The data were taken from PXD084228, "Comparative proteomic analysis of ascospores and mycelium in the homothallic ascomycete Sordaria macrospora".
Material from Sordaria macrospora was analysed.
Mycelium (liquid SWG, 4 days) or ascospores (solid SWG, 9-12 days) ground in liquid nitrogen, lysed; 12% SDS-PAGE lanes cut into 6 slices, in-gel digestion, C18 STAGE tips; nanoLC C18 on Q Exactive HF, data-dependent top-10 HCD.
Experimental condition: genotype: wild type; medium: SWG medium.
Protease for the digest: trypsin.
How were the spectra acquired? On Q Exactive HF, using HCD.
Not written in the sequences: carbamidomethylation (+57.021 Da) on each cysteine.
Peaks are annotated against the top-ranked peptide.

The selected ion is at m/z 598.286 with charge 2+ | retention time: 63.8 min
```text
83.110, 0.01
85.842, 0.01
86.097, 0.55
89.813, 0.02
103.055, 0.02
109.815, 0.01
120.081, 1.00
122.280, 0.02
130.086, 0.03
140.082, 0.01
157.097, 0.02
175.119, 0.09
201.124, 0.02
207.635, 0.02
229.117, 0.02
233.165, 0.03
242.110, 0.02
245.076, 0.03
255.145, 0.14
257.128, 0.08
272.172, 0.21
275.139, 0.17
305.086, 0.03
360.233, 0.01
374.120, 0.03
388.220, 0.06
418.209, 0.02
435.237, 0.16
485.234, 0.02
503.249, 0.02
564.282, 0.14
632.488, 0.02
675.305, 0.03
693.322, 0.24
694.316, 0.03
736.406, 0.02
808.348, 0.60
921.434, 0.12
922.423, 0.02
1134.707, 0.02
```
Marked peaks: {"86.097": "imm L/I", "120.081": "imm F", "175.119": "y1+", "201.124": "internal ID-CO", "229.117": "internal ID", "245.076": "internal DE", "255.145": "y2-NH3+", "257.128": "b2-H2O+", "272.172": "y2+", "275.139": "b2+", "360.233": "a3+", "374.120": "internal DEE", "388.220": "b3+", "418.209": "y3-NH3+", "435.237": "y3+", "485.234": "b4-H2O+", "503.249": "b4+", "564.282": "y4+", "675.305": "y5-H2O+", "693.322": "y5+", "808.348": "y6+", "921.434": "y7+"}
Rank 1: (fo)-VFIDEEYPR (0.85); alternatively something else (0.15)
Modifications: formylation on the N-terminus | Intensity explained: 92% | Bonds covered: 7 of 8 | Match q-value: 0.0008 | From protein: 5-methyltetrahydropteroyltriglutamate--homocysteine S-methyltransferase (SMACR_05345, A0A8S8ZWH3) | Taxon: Sordaria macrospora | Stretches of unproven order: V1-F2